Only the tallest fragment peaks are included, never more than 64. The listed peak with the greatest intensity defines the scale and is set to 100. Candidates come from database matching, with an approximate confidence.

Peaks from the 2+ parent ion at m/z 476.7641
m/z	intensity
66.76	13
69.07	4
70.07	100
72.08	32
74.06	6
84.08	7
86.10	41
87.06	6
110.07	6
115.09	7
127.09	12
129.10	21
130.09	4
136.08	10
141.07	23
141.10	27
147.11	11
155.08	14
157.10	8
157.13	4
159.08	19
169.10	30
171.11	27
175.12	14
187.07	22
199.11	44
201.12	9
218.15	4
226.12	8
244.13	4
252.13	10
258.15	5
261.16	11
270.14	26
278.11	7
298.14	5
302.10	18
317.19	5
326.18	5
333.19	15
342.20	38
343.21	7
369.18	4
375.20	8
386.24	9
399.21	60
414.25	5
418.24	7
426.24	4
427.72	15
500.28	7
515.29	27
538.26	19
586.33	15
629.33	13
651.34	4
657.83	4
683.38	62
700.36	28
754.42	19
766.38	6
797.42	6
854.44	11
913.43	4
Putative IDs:
  TPAPATAPAR - confident, 99%
Formula: C41H69N13O13
Mass error: -0.1 ppm
Explained intensity: 49%
Cleavages seen: 8 of 9
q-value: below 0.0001
From protein: Pyridine nucleotide-disulphide oxidoreductase (MXAN_3962, Q1D5D1)
Location: 163-172
Neutral mass: 951.514 Da
Assignments: 70.07 imm. P | 74.06 a(1) | 141.10 internal PA-CO | 169.10 internal PA | 171.11 a(2) | 175.12 y(1) | 199.11 b(2) | 226.12 internal ATA-H2O | 244.13 internal ATA | 252.13 b(3)-H2O | 258.15 y(5)^2 | 270.14 b(3) | 326.18 y(3)-NH3 | 333.19 y(7)-H2O^2 | 342.20 y(7)^2 | 343.21 y(3) | 414.25 y(4) | 426.24 y(9)^2 | 515.29 y(5) | 586.33 y(6) | 683.38 y(7) | 754.42 y(8)

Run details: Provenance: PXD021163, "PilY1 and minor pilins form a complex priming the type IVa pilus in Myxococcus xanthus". Sample from Myxococcus xanthus DK 1622. The sample: strain: DK1622 derivative. Digested with trypsin. The mass spectrometer used for acquisition was Q Exactive.